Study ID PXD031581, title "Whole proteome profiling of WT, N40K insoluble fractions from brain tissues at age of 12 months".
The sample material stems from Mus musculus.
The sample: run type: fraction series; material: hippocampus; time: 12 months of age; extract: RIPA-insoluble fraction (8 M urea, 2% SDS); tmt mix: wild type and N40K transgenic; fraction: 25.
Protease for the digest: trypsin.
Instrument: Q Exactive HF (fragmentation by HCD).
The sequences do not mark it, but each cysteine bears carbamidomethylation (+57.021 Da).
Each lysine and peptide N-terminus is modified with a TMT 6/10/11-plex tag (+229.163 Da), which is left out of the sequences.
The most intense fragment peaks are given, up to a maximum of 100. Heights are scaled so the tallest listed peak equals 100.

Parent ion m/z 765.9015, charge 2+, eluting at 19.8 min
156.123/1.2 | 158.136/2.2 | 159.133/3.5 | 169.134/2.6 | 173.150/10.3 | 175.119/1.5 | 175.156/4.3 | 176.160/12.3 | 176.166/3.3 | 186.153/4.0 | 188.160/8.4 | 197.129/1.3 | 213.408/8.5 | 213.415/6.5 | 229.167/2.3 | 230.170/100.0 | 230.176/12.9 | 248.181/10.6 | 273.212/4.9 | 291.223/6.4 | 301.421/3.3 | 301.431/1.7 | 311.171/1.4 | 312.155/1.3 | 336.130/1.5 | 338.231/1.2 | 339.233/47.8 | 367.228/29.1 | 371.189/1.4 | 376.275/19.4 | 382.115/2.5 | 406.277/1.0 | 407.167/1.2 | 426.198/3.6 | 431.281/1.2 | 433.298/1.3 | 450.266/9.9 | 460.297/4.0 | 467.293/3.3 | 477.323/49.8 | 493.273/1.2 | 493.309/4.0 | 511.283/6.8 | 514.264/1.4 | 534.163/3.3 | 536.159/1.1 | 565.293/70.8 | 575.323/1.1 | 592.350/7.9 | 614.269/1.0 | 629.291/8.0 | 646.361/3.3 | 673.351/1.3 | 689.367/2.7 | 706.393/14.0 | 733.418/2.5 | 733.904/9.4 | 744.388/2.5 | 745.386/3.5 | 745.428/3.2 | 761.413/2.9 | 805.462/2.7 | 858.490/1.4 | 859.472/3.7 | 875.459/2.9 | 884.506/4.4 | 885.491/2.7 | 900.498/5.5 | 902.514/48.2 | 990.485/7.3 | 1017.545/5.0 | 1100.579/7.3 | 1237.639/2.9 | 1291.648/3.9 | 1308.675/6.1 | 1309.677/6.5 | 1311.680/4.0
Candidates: {"HM[Oxidation]DPVNDTK": "very strong, 99%"}
Monoisotopic mass: 1529.7914 Da; Matched intensity: 71%; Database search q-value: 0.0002; Protein match: Rho GTPase-activating protein 39 (Arhgap39, P59281); Species: Mus musculus; Neutral mass: 1529.788 Da
Peak annotations: 230.170 -> cleaved tag, 311.171 -> int. PVN, 312.155 -> int. DPV, 339.233 -> a1, 367.228 -> b1, 376.275 -> y1, 426.198 -> int. DPVN, 450.266 -> b2-CH4SO, 460.297 -> y2-NH3, 477.323 -> y2, 514.264 -> b2, 565.293 -> b3-CH4SO, 575.323 -> y3-NH3, 592.350 -> y3, 629.291 -> b3, 689.367 -> y4-NH3, 706.393 -> y4, 733.904 -> prec-CH4SO(2+), 761.413 -> b5-CH4SO, 805.462 -> y5, 875.459 -> b6-CH4SO, 884.506 -> y6-H2O, 885.491 -> y6-NH3, 902.514 -> y6, 990.485 -> b7-CH4SO, 1017.545 -> y7, 1100.579 -> y8-CH4SO